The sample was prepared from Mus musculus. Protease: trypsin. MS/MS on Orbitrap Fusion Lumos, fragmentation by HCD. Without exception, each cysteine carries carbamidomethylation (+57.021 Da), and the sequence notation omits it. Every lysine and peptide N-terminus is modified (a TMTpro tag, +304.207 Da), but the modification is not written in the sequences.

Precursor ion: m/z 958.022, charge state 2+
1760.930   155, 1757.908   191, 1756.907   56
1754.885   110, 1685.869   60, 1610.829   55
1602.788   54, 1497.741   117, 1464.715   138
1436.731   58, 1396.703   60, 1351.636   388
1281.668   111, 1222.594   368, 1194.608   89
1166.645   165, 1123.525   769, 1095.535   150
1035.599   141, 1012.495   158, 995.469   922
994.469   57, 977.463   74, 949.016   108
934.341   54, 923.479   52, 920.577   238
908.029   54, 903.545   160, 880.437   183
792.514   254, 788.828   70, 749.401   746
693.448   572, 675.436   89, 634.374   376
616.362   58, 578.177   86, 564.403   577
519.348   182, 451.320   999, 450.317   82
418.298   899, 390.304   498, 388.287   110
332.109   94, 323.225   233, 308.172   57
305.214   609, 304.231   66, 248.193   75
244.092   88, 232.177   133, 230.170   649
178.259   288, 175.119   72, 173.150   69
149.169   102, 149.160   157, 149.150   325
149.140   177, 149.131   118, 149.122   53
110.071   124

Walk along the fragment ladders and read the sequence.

The precursor sits at m/z 958.022 with charge 2+, so the neutral mass is 1914.029 Da.

Take water plus a proton (19.018) as the start and read the y series from the C-terminus:
y1 451.320: +432.302 = K(+304.21)
y2 564.403: +113.083 = L/I
y3 693.448: +129.045 = E
y4 792.514: +99.066 = V
y5 920.577: +128.063 = Q
y6 1035.599: +115.022 = D
y7 1166.645: +131.046 = M
y8 1281.668: +115.023 = D
y9 1396.703: +115.035 = D
y10 1497.741: +101.038 = T
The last y ion falls 417.30 short of MH+, which corresponds to L/I with the terminal +304.21

b ladder, read from the N-terminal end, beginning with a proton (1.007):
b1 418.298: +417.291 = L/I with the terminal +304.21
b2 519.348: +101.050 = T
b3 634.374: +115.026 = D
b4 749.401: +115.027 = D
b5 880.437: +131.036 = M
b6 995.469: +115.032 = D
b7 1123.525: +128.056 = Q
b8 1222.594: +99.069 = V
b9 1351.636: +129.042 = E
b10 1464.715: +113.079 = L/I
The whole peptide (MH+ - H2O) lies 432.31 above the last b ion, matching K(+304.21)

We match the spectrum to ITDDMDQVELK, calculated mass 1914.027 Da. Note that the steps do not separate L from I.

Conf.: 99%
Peak assignments:
* 451.320 = y1
* 995.469 = b6
* 418.298 = b1
* 1123.525 = b7
* 749.401 = b4
* 305.214 = cleaved tag
* 564.403 = y2
* 693.448 = y3
* 390.304 = a1
* 1351.636 = b9
* 634.374 = b3
* 1222.594 = b8
* 792.514 = y4
* 920.577 = y5
* 880.437 = b5
* 519.348 = b2
* 1166.645 = y7
* 903.545 = y5-NH3
* 1095.535 = a7
* 1035.599 = y6
* 1464.715 = b10
* 1497.741 = y10
* 1281.668 = y8
* 949.016 = precursor-H2O²⁺
* 332.109 = internal TDD
* 675.436 = y3-H2O
* 244.092 = internal DQ
* 977.463 = b6-H2O
* 1396.703 = y9
* 616.362 = b3-H2O
* 1436.731 = a10